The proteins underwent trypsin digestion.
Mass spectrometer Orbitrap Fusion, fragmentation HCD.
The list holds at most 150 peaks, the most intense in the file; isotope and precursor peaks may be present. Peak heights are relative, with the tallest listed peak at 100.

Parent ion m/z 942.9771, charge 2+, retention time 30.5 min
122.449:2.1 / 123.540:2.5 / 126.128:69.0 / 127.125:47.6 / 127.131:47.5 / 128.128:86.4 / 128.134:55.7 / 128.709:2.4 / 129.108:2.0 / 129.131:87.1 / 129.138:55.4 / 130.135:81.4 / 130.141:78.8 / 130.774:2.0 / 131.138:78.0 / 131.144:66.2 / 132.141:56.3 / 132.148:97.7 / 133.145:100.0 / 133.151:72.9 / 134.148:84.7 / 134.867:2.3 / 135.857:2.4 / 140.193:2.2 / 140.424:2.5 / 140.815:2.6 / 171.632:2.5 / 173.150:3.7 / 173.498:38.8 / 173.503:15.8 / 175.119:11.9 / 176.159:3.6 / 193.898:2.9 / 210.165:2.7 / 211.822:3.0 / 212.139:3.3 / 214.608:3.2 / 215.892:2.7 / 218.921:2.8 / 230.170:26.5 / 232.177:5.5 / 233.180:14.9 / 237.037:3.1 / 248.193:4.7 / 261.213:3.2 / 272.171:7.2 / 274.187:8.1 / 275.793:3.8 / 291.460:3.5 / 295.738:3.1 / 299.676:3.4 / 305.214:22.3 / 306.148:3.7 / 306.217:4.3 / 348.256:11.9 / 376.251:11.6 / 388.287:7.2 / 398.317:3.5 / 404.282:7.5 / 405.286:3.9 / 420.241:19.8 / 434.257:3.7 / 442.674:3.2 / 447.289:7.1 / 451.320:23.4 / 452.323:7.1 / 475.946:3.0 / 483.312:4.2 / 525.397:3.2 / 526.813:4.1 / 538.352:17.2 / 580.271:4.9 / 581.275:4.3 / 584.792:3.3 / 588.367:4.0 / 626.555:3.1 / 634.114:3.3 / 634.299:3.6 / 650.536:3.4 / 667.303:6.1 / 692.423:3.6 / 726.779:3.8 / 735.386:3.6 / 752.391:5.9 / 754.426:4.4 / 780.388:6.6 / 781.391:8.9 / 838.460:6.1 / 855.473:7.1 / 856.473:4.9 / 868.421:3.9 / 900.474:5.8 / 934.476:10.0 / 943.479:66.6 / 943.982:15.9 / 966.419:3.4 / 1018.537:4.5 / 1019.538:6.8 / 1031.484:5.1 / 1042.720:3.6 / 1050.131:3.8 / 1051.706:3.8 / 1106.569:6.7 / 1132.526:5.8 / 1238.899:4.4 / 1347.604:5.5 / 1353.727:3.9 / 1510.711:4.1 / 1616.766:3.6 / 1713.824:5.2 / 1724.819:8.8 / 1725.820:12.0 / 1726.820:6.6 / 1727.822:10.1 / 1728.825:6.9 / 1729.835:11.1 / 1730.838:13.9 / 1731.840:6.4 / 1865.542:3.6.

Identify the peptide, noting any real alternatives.
#1 (+304.21)-DC(+57.02)SLSYTSESK(+304.21)	99%

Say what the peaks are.
126.128 = tag reporter, 127.125 = tag reporter, 127.131 = tag reporter, 128.128 = tag reporter, 128.134 = tag reporter, 129.131 = tag reporter, 129.138 = tag reporter, 130.135 = tag reporter, 130.141 = tag reporter, 131.138 = tag reporter, 131.144 = tag reporter, 132.141 = tag reporter, 132.148 = tag reporter, 133.145 = tag reporter, 133.151 = tag reporter, 134.148 = tag reporter, 305.214 = whole tag, 306.217 = whole tag M+1, 420.241 = b1, 451.320 = y1, 452.323 = y1 M+1, 538.352 = y2, 580.271 = b2, 667.303 = b3, 752.391 = a4, 754.426 = y4, 780.388 = b4, 855.473 = y5, 856.473 = y5 M+1, 1018.537 = y6, 1347.604 = b9

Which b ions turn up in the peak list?
b1, b2, b3, b4 and b9.

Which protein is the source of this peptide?
Fibulin-1 (Fbln1, D3ZQ25), residues 49 to 59.

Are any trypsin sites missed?
Missed cleavages: none.

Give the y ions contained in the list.
y1, y2, y4, y5 and y6.